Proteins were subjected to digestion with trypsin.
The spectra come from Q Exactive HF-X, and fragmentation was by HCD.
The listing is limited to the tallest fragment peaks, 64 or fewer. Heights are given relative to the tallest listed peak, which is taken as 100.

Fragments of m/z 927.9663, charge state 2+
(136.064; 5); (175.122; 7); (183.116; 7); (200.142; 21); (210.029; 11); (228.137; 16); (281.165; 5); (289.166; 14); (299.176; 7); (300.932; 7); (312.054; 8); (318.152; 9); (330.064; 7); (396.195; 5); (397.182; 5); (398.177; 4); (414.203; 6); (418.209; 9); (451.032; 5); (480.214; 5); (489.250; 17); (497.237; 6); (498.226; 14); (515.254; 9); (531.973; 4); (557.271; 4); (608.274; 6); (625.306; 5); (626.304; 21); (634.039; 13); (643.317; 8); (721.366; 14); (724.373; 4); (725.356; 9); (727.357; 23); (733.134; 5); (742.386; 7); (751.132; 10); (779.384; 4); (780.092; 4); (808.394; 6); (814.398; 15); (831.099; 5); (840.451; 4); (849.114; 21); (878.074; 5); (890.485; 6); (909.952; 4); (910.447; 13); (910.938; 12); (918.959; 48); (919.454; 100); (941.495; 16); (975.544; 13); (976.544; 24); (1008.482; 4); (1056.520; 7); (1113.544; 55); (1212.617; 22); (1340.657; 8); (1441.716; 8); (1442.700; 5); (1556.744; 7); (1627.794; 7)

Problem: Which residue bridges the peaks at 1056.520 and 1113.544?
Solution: A gap of 57.024 fits glycine (G), residue mass 57.021.

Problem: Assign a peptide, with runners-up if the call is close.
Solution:
1) QVADTQVGDTITHAENR: confident

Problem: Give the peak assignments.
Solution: y_1 +R = 175.12, y_2 +N = 289.17, y_3 +E = 418.21, y_4 +A = 489.25, y_5 +H = 626.30, y_6 +T = 727.36, y_7 +I = 840.45, y_8 +T = 941.50, y_9 +D = 1056.52, y_10 +G = 1113.54, y_10 2+ = 557.27, y_11 +V = 1212.62, y_12 +Q = 1340.66, y_13 +T = 1441.72, y_13 2+ = 721.37, y_14 +D = 1556.74, y_15 +A = 1627.79, y_15 2+ = 814.40, b_2 +QV = 228.14, b_3 +A = 299.18, b_4 +D = 414.20, b_5 +T = 515.25, b_6 +Q = 643.32, b_7 +V = 742.39, b_3-H2O = 281.17, b_4-H2O = 396.20, b_4-NH3 = 397.18, b_5-H2O = 497.24, b_5-NH3 = 498.23, b_6-H2O = 625.31, b_7-H2O = 724.37, b_7-NH3 = 725.36, a_2 = 200.14, prec-H2O 2+ = 918.96, prec-NH3 2+ = 919.45

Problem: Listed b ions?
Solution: b2, b3, b4, b5, b6 and b7.

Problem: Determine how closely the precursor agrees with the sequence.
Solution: The computed m/z is 927.9507; the error is therefore +16.9 ppm.